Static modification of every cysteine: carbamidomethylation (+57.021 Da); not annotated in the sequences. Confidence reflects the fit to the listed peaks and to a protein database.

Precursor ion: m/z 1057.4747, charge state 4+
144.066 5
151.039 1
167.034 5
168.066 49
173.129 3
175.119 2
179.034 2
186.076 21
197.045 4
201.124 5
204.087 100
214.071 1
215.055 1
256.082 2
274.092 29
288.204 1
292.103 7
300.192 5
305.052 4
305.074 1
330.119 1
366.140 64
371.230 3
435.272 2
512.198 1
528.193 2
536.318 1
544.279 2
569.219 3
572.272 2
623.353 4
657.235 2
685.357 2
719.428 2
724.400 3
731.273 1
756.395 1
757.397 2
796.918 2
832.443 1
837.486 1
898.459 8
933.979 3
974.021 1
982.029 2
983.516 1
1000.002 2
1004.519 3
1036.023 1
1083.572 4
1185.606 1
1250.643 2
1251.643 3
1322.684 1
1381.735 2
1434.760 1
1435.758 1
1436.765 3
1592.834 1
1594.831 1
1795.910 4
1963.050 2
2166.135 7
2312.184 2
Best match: TVVAPSTEGGLN(+2262.81)LTSTFLR with an M+1 precursor
Estimated probability: 90%
Modified residues: an N-glycan of composition HexNAc5Hex5Fuc1NeuAc1 on N12 | Calculated mass: 4224.8565 Da | Share of listed intensity explained: 81% | Backbone bonds with an ion: 10 of 18 | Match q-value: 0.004 | Protein: Prostaglandin-H2 D-isomerase (Ptgds, O09114) | Observed mass: 4225.870 Da (M+1 peak) | Order not shown by the fragments: T1-V2, P5-N12
Marked peaks:
144.066 5 HexNAc fragment
151.039 1 ?
167.034 5 ?
168.066 49 HexNAc-2H2O
173.129 3 a2
175.119 2 y1
179.034 2 ?
186.076 21 HexNAc-H2O
197.045 4 ?
201.124 5 b2
204.087 100 HexNAc
214.071 1 ?
215.055 1 ?
256.082 2 ?
274.092 29 NeuAc-H2O
288.204 1 y2
292.103 7 NeuAc
300.192 5 b3
305.052 4 ?
305.074 1 ?
330.119 1 ?
366.140 64 HexHexNAc
371.230 3 b4
435.272 2 y3
512.198 1 HexHexNAcFuc
528.193 2 Hex2HexNAc
536.318 1 y4
544.279 2 ?
569.219 3 ?
572.272 2 ?
623.353 4 y5
657.235 2 HexHexNAcNeuAc
685.357 2 ?
719.428 2 ?
724.400 3 y6
731.273 1 ?
756.395 1 ?
757.397 2 ?
796.918 2 y15++
832.443 1 y16++
837.486 1 y7
898.459 8 ?
933.979 3 ?
974.021 1 ?
982.029 2 Y0++
983.516 1 ?
1000.002 2 ?
1004.519 3 ?
1036.023 1 ?
1083.572 4 Y1++
1185.606 1 ?
1250.643 2 ?
1251.643 3 ?
1322.684 1 ?
1381.735 2 ?
1434.760 1 ?
1435.758 1 ?
1436.765 3 ?
1592.834 1 y15
1594.831 1 ?
1795.910 4 ?
1963.050 2 Y0
2166.135 7 Y1
2312.184 2 Y1+Fuc

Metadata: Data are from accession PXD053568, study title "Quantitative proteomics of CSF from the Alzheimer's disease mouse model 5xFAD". Species sampled: Mus musculus. The protein sample was treated with trypsin for digestion. Instrument: Q Exactive HF (fragmentation by HCD).